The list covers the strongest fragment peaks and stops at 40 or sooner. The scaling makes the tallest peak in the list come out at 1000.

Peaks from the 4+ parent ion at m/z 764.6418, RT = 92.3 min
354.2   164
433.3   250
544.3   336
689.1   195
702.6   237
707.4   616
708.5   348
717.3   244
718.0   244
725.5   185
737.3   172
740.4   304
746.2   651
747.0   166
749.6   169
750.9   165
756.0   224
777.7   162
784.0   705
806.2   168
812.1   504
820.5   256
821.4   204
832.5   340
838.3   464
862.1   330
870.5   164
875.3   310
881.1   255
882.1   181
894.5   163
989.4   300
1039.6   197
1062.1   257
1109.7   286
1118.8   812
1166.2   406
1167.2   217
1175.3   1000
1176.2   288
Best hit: [TMT6plex]-EVFGSGTAC[Nethylmaleimide]QVC[Nethylmaleimide]PVHQILYE[Dehydrated]GK[TMT6plex]
Reliability: 0.40
Measured neutral mass: 3054.538 Da
Ion assignments: 433.3: y2, 544.3: y3, 707.4: y4, 354.2: y4^2+, 820.5: y5, 812.1: y11^2+, 1039.6: y14^2+, 750.9: y16^3+, 749.6: b5, 1062.1: b16^2+, 1118.8: b17^2+, 1175.3: b18^2+, 1109.7: b17-18^2+, 1166.2: b18-18^2+, 717.3: b11^2+ or y15^3+, 708.5: y4 iso1

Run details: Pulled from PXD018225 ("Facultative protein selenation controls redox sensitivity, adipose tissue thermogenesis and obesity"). Sample organism: Mus musculus. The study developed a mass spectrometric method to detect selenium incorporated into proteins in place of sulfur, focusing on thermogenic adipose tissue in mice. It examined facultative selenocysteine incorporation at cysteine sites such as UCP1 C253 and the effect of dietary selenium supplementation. The digest was prepared with trypsin. Instrument used: LTQ Orbitrap Velos. Fragmentation used: CID. Fragment tolerance: 0.5 m/z.